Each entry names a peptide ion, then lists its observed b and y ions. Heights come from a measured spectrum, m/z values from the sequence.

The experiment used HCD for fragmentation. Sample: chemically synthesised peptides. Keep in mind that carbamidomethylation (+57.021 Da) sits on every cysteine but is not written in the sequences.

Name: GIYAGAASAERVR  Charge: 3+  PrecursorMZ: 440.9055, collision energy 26
[171.113,5] = b2
[175.119,2] = y1
[334.176,5] = b3
[394.722,3] = y7++
[430.241,3] = y8++
[458.752,52] = y9++
[494.270,51] = y10++
[575.802,100] = y11++

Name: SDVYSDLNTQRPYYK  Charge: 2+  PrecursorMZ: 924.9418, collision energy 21
[302.135,17] = b3
[310.176,8] = y2
[570.292,25] = y4
[667.257,8] = b6
[692.846,17] = y11++
[726.393,8] = y5
[774.378,33] = y12++
[823.912,100] = y13++
[1069.542,17] = y8
[1182.627,17] = y9
[1279.591,33] = b11
[1297.654,8] = y10
[1384.686,17] = y11

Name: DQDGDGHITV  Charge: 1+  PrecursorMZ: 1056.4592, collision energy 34
[244.093,5] = b2
[332.218,1] = y3
[359.120,2] = b3
[416.141,2] = b4
[469.277,9] = y4
[526.298,6] = y5
[531.168,3] = b5
[588.190,5] = b6
[641.325,1] = y6
[698.347,6] = y7
[725.249,100] = b7
[813.374,4] = y8
[838.333,29] = b8
[939.380,7] = b9
[941.432,2] = y9